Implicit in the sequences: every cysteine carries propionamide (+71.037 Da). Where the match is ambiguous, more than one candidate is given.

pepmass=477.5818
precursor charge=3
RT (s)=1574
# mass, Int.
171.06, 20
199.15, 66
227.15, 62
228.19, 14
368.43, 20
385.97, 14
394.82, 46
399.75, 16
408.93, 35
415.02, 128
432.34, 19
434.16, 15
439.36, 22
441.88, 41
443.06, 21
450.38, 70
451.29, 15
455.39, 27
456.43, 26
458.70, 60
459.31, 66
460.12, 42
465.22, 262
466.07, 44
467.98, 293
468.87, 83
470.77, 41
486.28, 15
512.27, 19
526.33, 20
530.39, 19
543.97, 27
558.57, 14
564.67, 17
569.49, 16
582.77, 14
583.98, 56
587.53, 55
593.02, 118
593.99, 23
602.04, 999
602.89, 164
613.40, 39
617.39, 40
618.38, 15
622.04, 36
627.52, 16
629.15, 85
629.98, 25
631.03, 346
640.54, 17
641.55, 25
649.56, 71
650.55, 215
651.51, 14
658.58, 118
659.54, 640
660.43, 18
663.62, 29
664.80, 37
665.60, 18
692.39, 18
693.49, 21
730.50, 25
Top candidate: IGSSEVQISVM[+15.9949]HK
Match confidence: confident, 98%
Modified residues: oxidation on M11 | Calculated monoisotopic mass: 1429.7235 Da | Precursor mass error: +0.0 ppm | Explained intensity: 30% | Residues the ladder does not order: E5-Q7, S9-K13
Peaks accounted for: b2 = 171.06 | y11-H2O+++ = 415.02 | y9++ = 543.97 | y10++ = 587.53 | y5 = 617.39 | y5 isotope = 618.38 | y11++ = 631.03 | y12-H2O++ = 650.55 | y12++ = 659.54 | y6 = 730.50

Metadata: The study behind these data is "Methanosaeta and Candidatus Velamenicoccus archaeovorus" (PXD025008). Recorded for this sample: run type: fraction series; organism: Methanosaeta and Candidatus Velamenicoccus archaeovorus (enrichment culture); material: cells; medium: methanogenic medium with limonene as carbon source; extract: 10 000 S pellet (10kS cells); fraction: gel slice 02. Digest: trypsin. Fragmentation by CID; spectra measured on LTQ Orbitrap Velos. Low-resolution MS/MS; allow 0.5 m/z on fragment masses.